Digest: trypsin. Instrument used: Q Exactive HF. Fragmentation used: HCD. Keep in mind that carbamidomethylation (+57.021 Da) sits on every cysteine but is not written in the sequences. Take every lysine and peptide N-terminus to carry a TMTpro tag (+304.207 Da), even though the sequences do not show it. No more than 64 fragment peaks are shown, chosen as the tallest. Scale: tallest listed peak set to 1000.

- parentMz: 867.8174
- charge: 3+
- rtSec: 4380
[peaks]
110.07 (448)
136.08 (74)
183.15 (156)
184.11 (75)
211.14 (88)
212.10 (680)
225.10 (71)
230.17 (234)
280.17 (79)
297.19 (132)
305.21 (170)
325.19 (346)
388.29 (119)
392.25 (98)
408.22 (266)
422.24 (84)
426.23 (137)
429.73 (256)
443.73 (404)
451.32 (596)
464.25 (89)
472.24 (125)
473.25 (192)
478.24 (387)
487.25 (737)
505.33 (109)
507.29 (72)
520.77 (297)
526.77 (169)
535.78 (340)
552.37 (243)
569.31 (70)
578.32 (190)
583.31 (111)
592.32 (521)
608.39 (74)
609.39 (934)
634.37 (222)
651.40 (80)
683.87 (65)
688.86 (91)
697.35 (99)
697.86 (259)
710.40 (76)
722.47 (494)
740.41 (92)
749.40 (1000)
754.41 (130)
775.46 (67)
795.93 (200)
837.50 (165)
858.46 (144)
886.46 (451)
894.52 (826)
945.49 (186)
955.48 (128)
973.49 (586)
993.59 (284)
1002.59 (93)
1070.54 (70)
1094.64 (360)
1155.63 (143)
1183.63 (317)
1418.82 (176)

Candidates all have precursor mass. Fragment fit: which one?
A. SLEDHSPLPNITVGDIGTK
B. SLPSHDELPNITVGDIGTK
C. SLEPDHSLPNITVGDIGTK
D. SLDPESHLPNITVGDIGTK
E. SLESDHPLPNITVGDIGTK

SLEDHSPLPNITVGDIGTK (A).

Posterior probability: 99%
What each peak is:
110.07,imm. H
183.15,internal-PL-CO
184.11,internal-PN-CO
211.14,internal-PL
212.10,internal-PN
225.10,internal-HS
305.21,intact tag
325.19,internal-LPN
392.25,b1
422.24,internal-PLPN
426.23,internal-PNIT
443.73,b5(2+)
451.32,y1
478.24,b6-H2O(2+)
487.25,b6(2+)
505.33,b2
526.77,b7-H2O(2+)
535.78,b7(2+)
552.37,y2
583.31,b8-H2O(2+)
592.32,b8(2+)
609.39,y3
634.37,b3
688.86,b10-H2O(2+)
697.86,b10(2+)
722.47,y4
749.40,b4
754.41,b11(2+)
795.93,b12-H2O(2+)
837.50,y5
858.46,a5
886.46,b5
894.52,y6
945.49,a6
955.48,b6-H2O
973.49,b6
993.59,y7
1070.54,b7
1094.64,y8
1155.63,a8
1183.63,b8
1418.82,y11